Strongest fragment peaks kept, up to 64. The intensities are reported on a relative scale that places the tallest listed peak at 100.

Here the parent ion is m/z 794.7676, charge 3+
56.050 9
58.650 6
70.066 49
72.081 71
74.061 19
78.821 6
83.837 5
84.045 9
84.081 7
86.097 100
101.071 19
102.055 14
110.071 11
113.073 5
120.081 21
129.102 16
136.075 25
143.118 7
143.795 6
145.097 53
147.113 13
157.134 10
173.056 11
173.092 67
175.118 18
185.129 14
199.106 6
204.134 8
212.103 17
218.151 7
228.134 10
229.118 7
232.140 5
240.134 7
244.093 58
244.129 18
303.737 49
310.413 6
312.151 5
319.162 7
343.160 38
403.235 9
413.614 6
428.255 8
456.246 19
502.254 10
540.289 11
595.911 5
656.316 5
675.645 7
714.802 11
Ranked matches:
- TAATGVVLAHVDGGVPNLAVHLDR 60%
Ion assignments: P immonium (70.066); V immonium (72.081); a1 (74.061); L/I immonium (86.097); H immonium (110.071); a2 (145.097); internal-LA-28 (157.134); internal-DG (173.056); b2 (173.092); y1 (175.118); internal-LA (185.129); internal-PN (212.103); internal-NL (228.134); internal-LD (229.118); b3 (244.129); y4 (540.289)

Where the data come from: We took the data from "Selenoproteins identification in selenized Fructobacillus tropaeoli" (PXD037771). Species of origin: Fructobacillus tropaeoli. Experimental condition: strain: CRL 2034; material: cell-free extract; medium: MRSf; time: 24 h growth; extract: size-exclusion chromatography selenium peak fraction, trypsin digest. Enzymatic digestion was performed using trypsin. Setup: Q Exactive HF, HCD.